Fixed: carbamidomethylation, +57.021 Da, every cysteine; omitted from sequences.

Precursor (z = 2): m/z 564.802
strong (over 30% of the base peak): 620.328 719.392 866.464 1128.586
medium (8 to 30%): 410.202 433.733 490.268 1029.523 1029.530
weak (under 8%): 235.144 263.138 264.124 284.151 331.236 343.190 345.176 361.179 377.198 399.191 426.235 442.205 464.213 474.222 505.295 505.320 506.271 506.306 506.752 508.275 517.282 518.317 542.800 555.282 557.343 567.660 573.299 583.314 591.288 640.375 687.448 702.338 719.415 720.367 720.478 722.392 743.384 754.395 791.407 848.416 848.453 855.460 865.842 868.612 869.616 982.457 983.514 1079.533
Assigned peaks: 377.198 y3, 505.295 y4, 620.328 y5, 719.392 y6, 866.464 y7, 433.733 y7++, 1029.523 y8, 263.138 b2, 410.202 b3, 848.453 y7-H2O, 506.271 y8-H2O++, 506.752 y8-NH3++, 235.144 a2, 1128.586 p, 345.176 int DKT, 490.268 int FVDK
Suggested sequence: VYFVDKTEK (prob. 99%)
Modifications: none
Formula: C53H81N11O16
Observed mass: 1127.589 Da

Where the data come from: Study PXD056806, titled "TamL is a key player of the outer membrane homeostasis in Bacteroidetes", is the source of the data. The analysed material came from Flavobacterium johnsoniae. The sample: medium: CYE medium. Proteins were digested with trypsin. Mass spectrometer: timsTOF Pro.